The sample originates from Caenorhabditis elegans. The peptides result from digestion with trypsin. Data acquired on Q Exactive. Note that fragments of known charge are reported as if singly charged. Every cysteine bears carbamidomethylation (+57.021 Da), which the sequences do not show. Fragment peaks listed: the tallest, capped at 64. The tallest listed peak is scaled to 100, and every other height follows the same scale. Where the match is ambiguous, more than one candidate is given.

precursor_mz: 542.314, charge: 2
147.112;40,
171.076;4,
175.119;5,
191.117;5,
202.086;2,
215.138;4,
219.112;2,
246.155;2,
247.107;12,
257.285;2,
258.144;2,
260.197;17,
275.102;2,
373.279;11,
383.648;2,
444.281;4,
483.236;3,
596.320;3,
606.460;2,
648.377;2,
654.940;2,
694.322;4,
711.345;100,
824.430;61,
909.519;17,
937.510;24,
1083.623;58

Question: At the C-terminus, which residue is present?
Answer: That is lysine (K).

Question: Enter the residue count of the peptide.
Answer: Residues: 8.

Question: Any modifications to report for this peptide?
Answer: None to report.

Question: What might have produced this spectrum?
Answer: RYYIDLLK
Match probability: 0.99
Lower-ranked matches: none in contention

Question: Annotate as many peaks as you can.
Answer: {"147.11": "y1", "260.20": "y2", "373.28": "y3", "483.24": "b3", "596.32": "b4", "711.35": "b5", "824.43": "b6", "937.51": "b7", "909.52": "y7-H2O", "694.32": "b5-NH3", "1083.62": "prec"}